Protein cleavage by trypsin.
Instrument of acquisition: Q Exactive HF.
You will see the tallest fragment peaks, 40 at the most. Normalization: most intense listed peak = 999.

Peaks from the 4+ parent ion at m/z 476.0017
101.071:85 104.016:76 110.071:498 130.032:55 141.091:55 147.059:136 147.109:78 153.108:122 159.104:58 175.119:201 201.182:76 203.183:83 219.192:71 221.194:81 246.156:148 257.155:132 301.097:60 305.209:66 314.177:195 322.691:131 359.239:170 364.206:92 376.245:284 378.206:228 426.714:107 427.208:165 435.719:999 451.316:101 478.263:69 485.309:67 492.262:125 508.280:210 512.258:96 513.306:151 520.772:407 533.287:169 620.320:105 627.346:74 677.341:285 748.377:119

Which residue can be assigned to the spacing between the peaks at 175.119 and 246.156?
The peaks are 71.037 apart, matching alanine (A) with residue mass 71.037.

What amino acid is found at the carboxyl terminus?
R (arginine).

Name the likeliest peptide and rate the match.
(+304.21)-AHNQDLGLAGSC(+71.04)LAR (prob. 90%)

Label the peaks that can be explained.
y1 = 175.119, y2 = 246.156, y3 = 359.239, y4 = 533.287, y5 = 620.320, y6 = 677.341, y7 = 748.377, b1 = 376.245, b2 = 513.306, b2 2+ = 257.155, b3 = 627.346, b3 2+ = 314.177, b4 2+ = 378.206, b5 2+ = 435.719, b6 2+ = 492.262, b7 2+ = 520.772, b5-H2O 2+ = 426.714, b5-NH3 2+ = 427.208, b7-NH3 2+ = 512.258, a2 = 485.309, Imm-Q = 101.071, Imm-H = 110.071, cleaved tag = 305.209

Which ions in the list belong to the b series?
b1, b2, b3, b4, b5, b6 and b7.

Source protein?
Collagen IV NC1 domain-containing protein (A0A8C2P3Z8), residues 1525 to 1539; it is shared, with other genes numbering 1.

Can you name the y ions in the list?
y1, y2, y3, y4, y5, y6 and y7.

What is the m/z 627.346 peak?
m/z 627.346, ion b3, the first 3 residues (AHN), charge 1+.